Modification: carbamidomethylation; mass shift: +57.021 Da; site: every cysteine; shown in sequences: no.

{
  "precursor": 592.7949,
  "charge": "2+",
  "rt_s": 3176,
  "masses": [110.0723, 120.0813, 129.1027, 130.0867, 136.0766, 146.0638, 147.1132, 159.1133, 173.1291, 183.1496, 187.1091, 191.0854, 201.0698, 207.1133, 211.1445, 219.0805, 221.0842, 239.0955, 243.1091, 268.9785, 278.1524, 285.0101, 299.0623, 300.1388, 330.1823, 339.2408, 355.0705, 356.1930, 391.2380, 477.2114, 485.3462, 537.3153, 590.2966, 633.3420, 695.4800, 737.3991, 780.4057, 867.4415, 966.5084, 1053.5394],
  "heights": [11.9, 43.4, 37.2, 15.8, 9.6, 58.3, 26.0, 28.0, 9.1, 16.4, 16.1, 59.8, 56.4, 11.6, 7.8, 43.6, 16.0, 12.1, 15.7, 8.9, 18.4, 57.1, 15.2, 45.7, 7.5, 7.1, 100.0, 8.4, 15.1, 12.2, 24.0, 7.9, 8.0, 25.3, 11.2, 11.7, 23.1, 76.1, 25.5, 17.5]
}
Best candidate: MSVSFNQLMK (0.99)
Calculated monoisotopic mass: 1183.5730 Da
Precursor mass error: +1.9 ppm
Share of listed intensity explained: 60%
Protein's organism: Homo sapiens
Order taken from the database: N6-Q7
Ions assigned: y1 at 147.1132, y2 at 278.1524, y3 at 391.2380, y5 at 633.3420, y6 at 780.4057, y7 at 867.4415, y8 at 966.5084, y9 at 1053.5394, b2 at 219.0805, y1-H2O at 129.1027, y1-NH3 at 130.0867, b2-H2O at 201.0698, b3-H2O at 300.1388, a2 at 191.0854, int SV-CO at 159.1133, int SV at 187.1091, int NQ at 243.1091, int NQL at 356.1930, int SFNQ at 477.2114, imm F at 120.0813

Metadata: The sample analysed here came from Homo sapiens. Fragmented using HCD.